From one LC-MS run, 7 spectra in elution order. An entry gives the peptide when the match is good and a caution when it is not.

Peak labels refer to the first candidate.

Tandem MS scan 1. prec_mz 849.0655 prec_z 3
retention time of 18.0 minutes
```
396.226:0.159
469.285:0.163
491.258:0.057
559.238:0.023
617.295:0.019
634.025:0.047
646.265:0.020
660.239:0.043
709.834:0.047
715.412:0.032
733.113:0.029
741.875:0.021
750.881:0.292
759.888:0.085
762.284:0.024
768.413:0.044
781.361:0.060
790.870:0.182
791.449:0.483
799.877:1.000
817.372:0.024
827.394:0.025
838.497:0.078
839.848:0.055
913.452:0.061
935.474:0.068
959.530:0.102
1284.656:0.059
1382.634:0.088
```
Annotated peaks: 469.285 is y5, 791.449 is y8 +PPQ, 396.226 is y8(2+), 959.530 is y10 +PA, 559.238 is b6-H2O, 646.265 is b7-H2O, 491.258 is int. PAPPQ
Sequence: ETTSGTSTEPVKNSS(ph)PAPPQPAPGK
Probability: 0.40
Also possible: ETTSGTSTEPVKNS(ph)SPAPPQPAPGK (0.10); something unlisted (0.50)
Measured neutral mass: 2544.175 Da

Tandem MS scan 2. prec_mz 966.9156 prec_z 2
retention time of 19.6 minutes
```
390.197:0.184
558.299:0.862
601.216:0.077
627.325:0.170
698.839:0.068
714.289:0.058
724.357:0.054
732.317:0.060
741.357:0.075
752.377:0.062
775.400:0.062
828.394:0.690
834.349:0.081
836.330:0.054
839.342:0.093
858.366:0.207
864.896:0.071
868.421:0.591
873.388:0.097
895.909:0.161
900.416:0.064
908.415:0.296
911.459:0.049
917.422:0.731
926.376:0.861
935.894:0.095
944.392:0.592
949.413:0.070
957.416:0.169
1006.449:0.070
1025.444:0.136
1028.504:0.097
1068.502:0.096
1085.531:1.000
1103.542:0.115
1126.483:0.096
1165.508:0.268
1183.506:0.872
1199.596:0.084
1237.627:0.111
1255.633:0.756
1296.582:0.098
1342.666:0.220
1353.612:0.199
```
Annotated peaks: 558.299 is y5, 839.342 is y7 +NS(ph), 926.376 is y8 +S, 1025.444 is y9 +V, 1126.483 is y10 +T, 1183.506 is y11 +G, 1296.582 is y12 +L, 1353.612 is y13 +G, 627.325 is y6-H3PO4, 741.357 is y7-H3PO4, 828.394 is y8-H3PO4, 1028.504 is y10-H3PO4, 1085.531 is y11-H3PO4, 1165.508 is y11-H2O, 1255.633 is y13-H3PO4, 1342.666 is y14-H3PO4, 732.317 is b9-H2O
Sequence: SSGSSSSGLGTVSNS(ph)PASQR
Probability: 0.98
Elemental formula: C71H122N25O36P
Mass error: -2.9 ppm
Cleavages seen: 8 of 19
Source protein: Histone lysine demethylase PHF8 (PHF8, Q9UPP1)
Measured neutral mass: 1931.817 Da
Residues whose order the peaks leave open: S1-S7, N14-S15, P16-R20

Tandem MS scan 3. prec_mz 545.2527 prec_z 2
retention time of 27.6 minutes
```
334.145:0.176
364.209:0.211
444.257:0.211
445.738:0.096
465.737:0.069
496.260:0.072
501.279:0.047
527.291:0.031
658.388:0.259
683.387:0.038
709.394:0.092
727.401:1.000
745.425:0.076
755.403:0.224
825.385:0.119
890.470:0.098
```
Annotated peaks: 444.257 is y4, 658.388 is y6 +LT, 825.385 is y7 +S(ph), 527.291 is y5-H2O, 727.401 is y7-H3PO4, 364.209 is y7-H3PO4(2+), 890.470 is y8-H3PO4, 445.738 is y8-H3PO4(2+), 334.145 is b3-H3PO4, 496.260 is prec-H3PO4(2+)
Sequence: TYS(ph)LTTPAR
Probability: 0.98
Elemental formula: C44H73N12O18P
Mass error: +0.5 ppm
Cleavages seen: 3 of 8
Source protein: Insulin receptor substrate 2 (IRS2, Q9Y4H2)
Measured neutral mass: 1088.491 Da
Residues whose order the peaks leave open: T1-Y2, L4-T5, T6-R9

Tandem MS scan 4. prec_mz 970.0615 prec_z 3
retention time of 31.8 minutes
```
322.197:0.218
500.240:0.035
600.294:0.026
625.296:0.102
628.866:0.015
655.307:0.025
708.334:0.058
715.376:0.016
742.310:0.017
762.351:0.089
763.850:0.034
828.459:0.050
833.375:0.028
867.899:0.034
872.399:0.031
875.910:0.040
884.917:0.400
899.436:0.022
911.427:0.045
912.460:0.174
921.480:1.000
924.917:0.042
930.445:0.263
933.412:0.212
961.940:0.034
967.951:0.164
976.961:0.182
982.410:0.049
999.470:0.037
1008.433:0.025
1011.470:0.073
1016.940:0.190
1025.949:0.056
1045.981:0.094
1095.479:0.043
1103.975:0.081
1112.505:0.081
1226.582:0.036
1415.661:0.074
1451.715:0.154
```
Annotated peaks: 625.296 is y5, 762.351 is y6 +H, 930.445 is y8 +PA, 1025.949 is y18(2+), 999.470 is y9-H3PO4, 500.240 is y9-H3PO4(2+), 600.294 is y11-H3PO4(2+), 1415.661 is y13-H3PO4, 708.334 is y13-H3PO4(2+), 884.917 is y16-H3PO4(2+), 976.961 is y18-H3PO4(2+), 1016.940 is y18-H2O(2+), 1103.975 is y20-H3PO4(2+)
Sequence: VDSSTNSS(ph)PSPQQSESLS(ph)PAHTSDFR
Probability: 0.65
Also possible: VDSSTNS(ph)SPSPQQSESLS(ph)PAHTSDFR (0.15); something unlisted (0.20)
Measured neutral mass: 2907.163 Da

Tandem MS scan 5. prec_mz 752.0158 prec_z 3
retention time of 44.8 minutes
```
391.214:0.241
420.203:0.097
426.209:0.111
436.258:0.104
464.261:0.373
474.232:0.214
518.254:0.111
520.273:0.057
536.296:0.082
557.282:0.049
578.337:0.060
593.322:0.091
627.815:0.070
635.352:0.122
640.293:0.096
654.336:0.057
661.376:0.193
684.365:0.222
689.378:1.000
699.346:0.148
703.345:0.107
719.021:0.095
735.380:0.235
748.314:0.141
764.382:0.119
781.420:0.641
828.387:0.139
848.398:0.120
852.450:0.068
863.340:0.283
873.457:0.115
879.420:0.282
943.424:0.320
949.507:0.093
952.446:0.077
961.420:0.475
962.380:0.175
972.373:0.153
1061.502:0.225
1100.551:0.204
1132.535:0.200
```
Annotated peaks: 536.296 is y4, 699.346 is y5 +Y, 828.387 is y6 +E, 943.424 is y7 +D, 464.261 is b4, 689.378 is b6 +PQ, 873.457 is b8 +PS, 635.352 is y5-CH4SO, 879.420 is y7-CH4SO, 1100.551 is b11-H3PO4, 661.376 is a6
Sequence: (pyro)-QRPVPQPSS(ph)ASLDEYTLM(ox)R
Probability: 0.55
Also possible: (pyro)-QRPVPQPSSAS(ph)LDEYTLM(ox)R (0.30); something unlisted (0.15)
Source protein: Insulin receptor substrate 2 (IRS2, Q9Y4H2)
Measured neutral mass: 2253.026 Da

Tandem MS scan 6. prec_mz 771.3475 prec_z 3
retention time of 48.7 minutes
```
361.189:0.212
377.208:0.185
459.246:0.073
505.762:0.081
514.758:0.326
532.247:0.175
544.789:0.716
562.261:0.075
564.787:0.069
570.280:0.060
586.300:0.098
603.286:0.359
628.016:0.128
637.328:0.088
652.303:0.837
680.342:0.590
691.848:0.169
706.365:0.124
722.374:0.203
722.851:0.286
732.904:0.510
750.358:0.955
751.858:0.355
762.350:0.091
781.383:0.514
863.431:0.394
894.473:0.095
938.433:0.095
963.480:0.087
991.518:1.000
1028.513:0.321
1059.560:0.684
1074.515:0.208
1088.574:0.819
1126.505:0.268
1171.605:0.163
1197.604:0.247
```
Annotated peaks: 680.342 is y6, 781.383 is y7 +T, 894.473 is y8 +I, 991.518 is y9 +P, 1088.574 is y10 +P, 544.789 is y10(2+), 1171.605 is y11-H3PO4, 586.300 is y11-H3PO4(2+), 732.904 is y14-H3PO4(2+), 652.303 is b7-H3PO4, 1126.505 is b11-H3PO4
Sequence: HSSGSLT(ph)PPVT(ph)PPITPSSSFR
Probability: 0.65
Also possible: HSSGS(ph)LTPPVT(ph)PPITPSSSFR (0.10); HS(ph)SGSLTPPVT(ph)PPITPSSSFR (0.05); HSS(ph)GSLTPPVT(ph)PPITPSSSFR (0.05)
Source protein: Juxtaposed with another zinc finger protein 1 (JAZF1, Q86VZ6)
Measured neutral mass: 2311.021 Da

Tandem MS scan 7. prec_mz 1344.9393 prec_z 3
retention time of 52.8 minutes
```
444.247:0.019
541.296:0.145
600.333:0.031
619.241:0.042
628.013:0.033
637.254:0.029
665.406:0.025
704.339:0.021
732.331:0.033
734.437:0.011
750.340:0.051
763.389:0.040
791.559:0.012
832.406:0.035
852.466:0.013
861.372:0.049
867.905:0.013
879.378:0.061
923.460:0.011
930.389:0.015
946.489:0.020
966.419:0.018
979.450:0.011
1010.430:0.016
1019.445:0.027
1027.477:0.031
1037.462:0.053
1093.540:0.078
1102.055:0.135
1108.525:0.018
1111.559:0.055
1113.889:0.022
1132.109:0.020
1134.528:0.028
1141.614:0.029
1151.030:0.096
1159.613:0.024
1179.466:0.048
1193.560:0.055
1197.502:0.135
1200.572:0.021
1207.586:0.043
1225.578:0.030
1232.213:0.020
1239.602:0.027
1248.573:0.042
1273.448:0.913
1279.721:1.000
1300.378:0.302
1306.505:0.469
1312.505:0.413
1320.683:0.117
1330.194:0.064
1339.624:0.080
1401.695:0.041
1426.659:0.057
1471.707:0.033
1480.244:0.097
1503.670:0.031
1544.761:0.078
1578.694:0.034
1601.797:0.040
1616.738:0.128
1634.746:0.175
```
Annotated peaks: 763.389 is y6, 930.389 is y7 +S(ph), 637.254 is b6, 750.340 is b7 +L, 879.378 is b8 +E, 966.419 is b9 +S, 1037.462 is b10 +A, 1197.502 is b11 +C(cam), 1634.746 is b15, 665.406 is y6-H3PO4, 832.406 is y7-H3PO4, 1239.602 is y10-H3PO4, 867.905 is y15-H3PO4(2+), 1151.030 is y20-H3PO4(2+), 1207.586 is y21-H3PO4(2+), 619.241 is b6-H2O, 732.331 is b7-H2O, 861.372 is b8-H2O, 1019.445 is b10-H2O, 1179.466 is b11-H2O, 1503.670 is b14-H2O, 1616.738 is b15-H2O, 1339.624 is b25-H2O(2+)
Sequence: EGPTDHLESAC(cam)PLNLPLQNNHTAADMYLS(ph)PVRS(ph)PK
Probability: 0.85
Also possible: something unlisted (0.15)
Elemental formula: C166H264N48O61P2S2
Mass error: +0.3 ppm
Cleavages seen: 9 of 34
Source protein: Retinoblastoma-associated protein (RB1, P06400)
Measured neutral mass: 4031.796 Da
Residues whose order the peaks leave open: E1-H6, P12-L15, P16-L28, P30-K35

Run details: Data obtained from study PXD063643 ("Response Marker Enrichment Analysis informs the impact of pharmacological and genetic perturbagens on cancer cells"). Species of origin: Homo sapiens. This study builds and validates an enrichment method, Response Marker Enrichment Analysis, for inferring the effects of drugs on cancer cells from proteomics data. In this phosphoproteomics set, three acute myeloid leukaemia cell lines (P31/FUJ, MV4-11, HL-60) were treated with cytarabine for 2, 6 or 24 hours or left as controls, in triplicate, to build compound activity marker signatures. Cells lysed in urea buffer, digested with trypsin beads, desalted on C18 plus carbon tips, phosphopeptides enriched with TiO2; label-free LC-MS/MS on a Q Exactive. Recorded for this sample: strain: P31/FUJ; material: acute myeloid leukaemia cell line cells; health: acute myeloid leukaemia; extract: phosphopeptide enrichment (TiO2). The protease used was trypsin. Mass spectrometer used: Q Exactive.